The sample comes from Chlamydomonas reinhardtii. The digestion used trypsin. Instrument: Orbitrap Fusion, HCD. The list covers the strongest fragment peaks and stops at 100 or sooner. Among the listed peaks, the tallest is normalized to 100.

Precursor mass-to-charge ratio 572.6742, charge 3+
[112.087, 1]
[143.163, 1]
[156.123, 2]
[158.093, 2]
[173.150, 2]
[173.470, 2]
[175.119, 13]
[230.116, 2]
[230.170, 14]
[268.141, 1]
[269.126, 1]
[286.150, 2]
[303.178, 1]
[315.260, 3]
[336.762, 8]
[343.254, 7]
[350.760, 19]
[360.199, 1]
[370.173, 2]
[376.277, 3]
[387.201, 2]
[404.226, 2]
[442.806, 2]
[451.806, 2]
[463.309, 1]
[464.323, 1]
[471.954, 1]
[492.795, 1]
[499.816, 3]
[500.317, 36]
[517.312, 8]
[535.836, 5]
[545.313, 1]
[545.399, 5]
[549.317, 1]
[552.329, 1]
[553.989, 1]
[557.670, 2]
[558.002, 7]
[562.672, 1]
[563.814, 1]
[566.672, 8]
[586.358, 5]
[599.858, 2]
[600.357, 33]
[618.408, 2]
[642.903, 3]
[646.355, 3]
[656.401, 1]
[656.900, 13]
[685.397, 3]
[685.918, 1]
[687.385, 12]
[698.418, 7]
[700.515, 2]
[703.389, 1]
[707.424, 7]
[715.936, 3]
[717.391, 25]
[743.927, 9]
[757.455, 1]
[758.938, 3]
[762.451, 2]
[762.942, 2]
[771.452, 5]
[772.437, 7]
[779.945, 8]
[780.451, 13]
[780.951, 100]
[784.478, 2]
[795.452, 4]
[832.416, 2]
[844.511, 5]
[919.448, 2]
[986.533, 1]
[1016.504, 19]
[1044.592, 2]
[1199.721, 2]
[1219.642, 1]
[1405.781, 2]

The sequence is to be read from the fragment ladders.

The 3+ precursor ion, m/z 572.6742, has neutral mass 1715.001 Da.

y series (read from the C-terminus; start 19.018, water plus a proton):
y1 175.119: +156.101 = R
y2 303.178: +128.059 = Q
y3 404.226: +101.048 = T
y4 517.312: +113.086 = L/I
y5 646.355: +129.043 = E
y6 717.391: +71.036 = A
y7 832.416: +115.025 = D
y8 919.448: +87.032 = S
y9 1016.504: +97.056 = P
Beyond the last y ion, up to the whole peptide (MH+): 699.50 = perhaps K(+229.16) + L/I, after taking off the terminal +229.16 (order unknown)

b series | from N-terminus | start H+ (1.007):
b1 343.254: +342.247 = L/I with the terminal +229.16
b2 700.515: +357.261 = K(+229.16)

For the matched peptide, [TMT6plex]-LK[TMT6plex]PSDAEITQR, the calculated mass is 1714.998 Da. The masses do not tell L from I, so that choice is not read from the ladders.

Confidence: firm, 99%
What each peak is:
  112.087 Imm-R-NH3
  158.093 y1-NH3
  175.119 y1
  230.116 internal-TQ
  230.170 intact tag
  286.150 y2-NH3
  303.178 y2
  315.260 a1
  343.254 b1
  350.760 b2^2+
  387.201 y3-NH3
  404.226 y3
  442.806 b4^2+
  500.317 b5^2+
  517.312 y4
  535.836 b6^2+
  566.672 prec-H2O^3+
  600.357 b7^2+
  646.355 y5
  656.900 b8^2+
  687.385 y10^2+
  698.418 b9-H2O^2+
  700.515 b2
  707.424 b9^2+
  717.391 y6
  762.451 b10-H2O^2+
  762.942 b10-NH3^2+
  771.452 b10^2+
  832.416 y7
  919.448 y8
  1016.504 y9